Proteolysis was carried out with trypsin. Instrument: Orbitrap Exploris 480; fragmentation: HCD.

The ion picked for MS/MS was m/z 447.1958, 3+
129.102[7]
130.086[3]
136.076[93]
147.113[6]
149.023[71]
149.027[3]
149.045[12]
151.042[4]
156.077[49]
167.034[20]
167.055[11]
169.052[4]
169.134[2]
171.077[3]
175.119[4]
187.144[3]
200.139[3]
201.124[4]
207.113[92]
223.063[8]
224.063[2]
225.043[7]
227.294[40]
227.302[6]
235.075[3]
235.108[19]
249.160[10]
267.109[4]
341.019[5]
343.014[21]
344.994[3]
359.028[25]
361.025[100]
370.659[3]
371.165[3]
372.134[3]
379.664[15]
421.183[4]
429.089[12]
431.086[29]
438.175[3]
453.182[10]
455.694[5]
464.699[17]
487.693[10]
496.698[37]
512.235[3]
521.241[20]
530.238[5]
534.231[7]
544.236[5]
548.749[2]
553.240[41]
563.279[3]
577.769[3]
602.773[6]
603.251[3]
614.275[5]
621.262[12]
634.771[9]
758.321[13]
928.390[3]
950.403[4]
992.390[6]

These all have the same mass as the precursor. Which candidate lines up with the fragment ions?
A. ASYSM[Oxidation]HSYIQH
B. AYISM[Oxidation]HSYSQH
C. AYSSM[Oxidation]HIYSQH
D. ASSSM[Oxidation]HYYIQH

It's B: AYISM[Oxidation]HSYSQH. Count of matched b and y ions: 2 for A, 12 for B, 6 for C and 2 for D.

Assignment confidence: firm, 99%
Explained peaks: y(1) = 156.077, y(3) = 371.165, y(4) = 534.231, y(5) = 621.262, y(6) = 758.321, y(6)²⁺ = 379.664, y(7)²⁺ = 453.182, y(8) = 992.390, y(8)²⁺ = 496.698, y(9)²⁺ = 553.240, y(10)²⁺ = 634.771, b(2) = 235.108, y(2)-NH3 = 267.109, y(5)-H2O = 603.251, y(6)-H2O²⁺ = 370.659, y(7)-CH4SO²⁺ = 421.183, y(8)-CH4SO = 928.390, y(8)-CH4SO²⁺ = 464.699, y(8)-H2O²⁺ = 487.693, y(9)-CH4SO²⁺ = 521.241, y(9)-H2O²⁺ = 544.236, y(10)-CH4SO²⁺ = 602.773, a(2) = 207.113, int(IS) = 201.124, int(SM[Oxidation]) = 235.075, int(SM[Oxidation]H) = 372.134, imm Y = 136.076